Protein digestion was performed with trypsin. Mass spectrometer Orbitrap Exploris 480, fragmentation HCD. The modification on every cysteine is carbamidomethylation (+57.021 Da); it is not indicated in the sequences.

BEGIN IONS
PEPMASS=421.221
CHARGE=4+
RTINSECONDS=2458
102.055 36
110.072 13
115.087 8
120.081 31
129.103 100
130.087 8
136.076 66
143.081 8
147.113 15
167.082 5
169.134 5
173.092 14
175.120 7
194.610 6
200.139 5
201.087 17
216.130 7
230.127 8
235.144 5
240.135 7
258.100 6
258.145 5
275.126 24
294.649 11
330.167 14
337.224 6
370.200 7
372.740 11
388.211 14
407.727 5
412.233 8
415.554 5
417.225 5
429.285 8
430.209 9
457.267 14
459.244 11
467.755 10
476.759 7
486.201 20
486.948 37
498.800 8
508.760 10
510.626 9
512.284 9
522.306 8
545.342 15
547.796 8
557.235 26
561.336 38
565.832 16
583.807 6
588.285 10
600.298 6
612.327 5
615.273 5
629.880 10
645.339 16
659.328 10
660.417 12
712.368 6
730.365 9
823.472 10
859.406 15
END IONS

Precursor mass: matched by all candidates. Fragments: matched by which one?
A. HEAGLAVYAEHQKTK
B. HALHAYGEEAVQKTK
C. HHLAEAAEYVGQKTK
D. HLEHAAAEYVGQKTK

It is C, HHLAEAAEYVGQKTK. The b and y ions that match come to 1 for A, 4 for B, 20 for C and 15 for D.

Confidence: firm, 99%
Peak assignments: 102.055 [imm E]; 110.072 [imm H]; 115.087 [int. AA-CO]; 129.103 [y1-H2O]; 130.087 [y1-NH3]; 136.076 [imm Y]; 143.081 [int. AA]; 147.113 [y1]; 173.092 [int. AE-CO]; 194.610 [b3++]; 201.087 [int. AE]; 230.127 [b4++]; 275.126 [b2]; 294.649 [b5++]; 330.167 [b6++]; 370.200 [b3-H2O]; 388.211 [b3]; 412.233 [y7++]; 430.209 [b8++]; 459.244 [b4]; 467.755 [y8-H2O++]; 476.759 [y8++]; 512.284 [y9++]; 547.796 [y10++]; 561.336 [y5]; 588.285 [b5]; 612.327 [y11++]; 659.328 [b6]; 730.365 [b7]; 823.472 [y7]; 859.406 [b8]